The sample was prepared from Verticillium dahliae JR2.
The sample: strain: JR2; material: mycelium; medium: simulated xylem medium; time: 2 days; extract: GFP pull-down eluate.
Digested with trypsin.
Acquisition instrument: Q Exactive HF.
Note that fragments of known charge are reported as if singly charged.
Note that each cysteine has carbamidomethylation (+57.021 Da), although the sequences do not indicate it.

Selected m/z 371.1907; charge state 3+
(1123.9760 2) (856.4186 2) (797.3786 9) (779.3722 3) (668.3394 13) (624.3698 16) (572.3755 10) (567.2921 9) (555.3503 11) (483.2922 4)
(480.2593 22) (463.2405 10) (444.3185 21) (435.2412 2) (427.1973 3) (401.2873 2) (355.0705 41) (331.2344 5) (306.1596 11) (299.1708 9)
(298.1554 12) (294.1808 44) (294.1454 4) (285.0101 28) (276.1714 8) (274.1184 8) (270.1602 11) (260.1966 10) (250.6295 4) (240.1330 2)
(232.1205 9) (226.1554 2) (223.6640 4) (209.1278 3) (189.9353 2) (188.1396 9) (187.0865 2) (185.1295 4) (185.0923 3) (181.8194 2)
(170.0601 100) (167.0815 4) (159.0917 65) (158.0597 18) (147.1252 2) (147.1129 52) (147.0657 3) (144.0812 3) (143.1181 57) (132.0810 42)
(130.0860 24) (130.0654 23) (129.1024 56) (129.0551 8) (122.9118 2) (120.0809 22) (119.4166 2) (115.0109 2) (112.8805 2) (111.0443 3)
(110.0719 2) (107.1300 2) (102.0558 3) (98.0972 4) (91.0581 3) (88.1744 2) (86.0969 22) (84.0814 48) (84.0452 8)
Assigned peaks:
- y1 +K, 147.1129
- y2 +F, 294.1808
- y3 +W, 480.2593
- y4 +S, 567.2921
- y5 +T, 668.3394
- y6 +E, 797.3786
- y7²⁺ +K, 463.2405
- y1-H2O, 129.1024
- y1-NH3, 130.0860
- y2-H2O, 276.1714
- y3-NH3²⁺, 232.1205
- y6-H2O, 779.3722
- b2-NH3, 298.1554
- b3-NH3, 427.1973
- Imm-E-H2O, 84.0452
- Imm-K-NH3, 84.0814
- Imm-E, 102.0558
- Imm-F, 120.0809
- Imm-W, 159.0917
Peptide call: WKETSWFK [almost certain]
Formula: C55H74N12O13
Theoretical neutral mass: 1110.5498 Da
Explained intensity: 44%
Protein's organism: Verticillium dahliae
Neutral mass: 1110.550 Da